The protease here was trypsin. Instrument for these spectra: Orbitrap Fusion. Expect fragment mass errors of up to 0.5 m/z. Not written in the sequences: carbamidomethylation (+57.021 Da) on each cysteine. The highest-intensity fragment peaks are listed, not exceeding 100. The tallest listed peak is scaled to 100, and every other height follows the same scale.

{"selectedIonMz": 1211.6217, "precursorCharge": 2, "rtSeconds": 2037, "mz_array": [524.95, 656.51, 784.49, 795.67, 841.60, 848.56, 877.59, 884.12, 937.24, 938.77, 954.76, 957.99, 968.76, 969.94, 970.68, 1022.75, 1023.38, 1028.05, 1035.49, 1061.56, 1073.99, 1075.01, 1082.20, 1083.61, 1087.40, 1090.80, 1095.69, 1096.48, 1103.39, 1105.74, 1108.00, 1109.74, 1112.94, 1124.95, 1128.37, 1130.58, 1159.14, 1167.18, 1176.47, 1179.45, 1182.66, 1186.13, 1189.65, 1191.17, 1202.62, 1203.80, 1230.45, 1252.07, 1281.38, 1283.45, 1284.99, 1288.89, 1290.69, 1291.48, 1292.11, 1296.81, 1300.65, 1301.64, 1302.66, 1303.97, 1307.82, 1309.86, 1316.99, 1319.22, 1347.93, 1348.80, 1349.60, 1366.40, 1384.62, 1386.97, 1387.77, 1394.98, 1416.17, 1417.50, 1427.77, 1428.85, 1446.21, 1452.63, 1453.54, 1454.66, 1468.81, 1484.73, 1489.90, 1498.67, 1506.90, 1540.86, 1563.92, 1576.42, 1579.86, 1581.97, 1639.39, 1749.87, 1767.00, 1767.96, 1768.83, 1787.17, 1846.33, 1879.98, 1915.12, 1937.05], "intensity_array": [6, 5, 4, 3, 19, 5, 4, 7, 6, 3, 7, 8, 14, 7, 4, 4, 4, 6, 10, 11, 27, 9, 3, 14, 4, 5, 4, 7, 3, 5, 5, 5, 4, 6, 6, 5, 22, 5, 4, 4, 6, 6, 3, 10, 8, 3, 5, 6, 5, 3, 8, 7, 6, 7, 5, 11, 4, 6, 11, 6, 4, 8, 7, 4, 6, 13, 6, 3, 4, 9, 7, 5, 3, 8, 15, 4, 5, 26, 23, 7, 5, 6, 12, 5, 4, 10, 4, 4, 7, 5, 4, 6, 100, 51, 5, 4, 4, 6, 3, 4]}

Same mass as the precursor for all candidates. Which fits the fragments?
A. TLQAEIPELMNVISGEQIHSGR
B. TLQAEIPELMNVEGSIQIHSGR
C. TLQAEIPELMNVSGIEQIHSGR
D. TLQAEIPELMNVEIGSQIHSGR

D

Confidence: very high, 99%
Peak assignments: 656.51 [b(6)]; 784.49 [y(7)]; 841.60 [y(8)]; 1083.61 [y(10)]; 1109.74 [b(10)-17]; 1182.66 [y(11)]; 1202.62 [prec-18(2+)]; 1296.81 [y(12)]; 1427.77 [y(13)]; 1428.85 [y(13) M+1]; 1468.81 [b(13)]; 1540.86 [y(14)]; 1563.92 [b(14)-18]; 1581.97 [b(14)]; 1767.00 [y(16)]; 1767.96 [y(16) M+1]; 1879.98 [y(17)]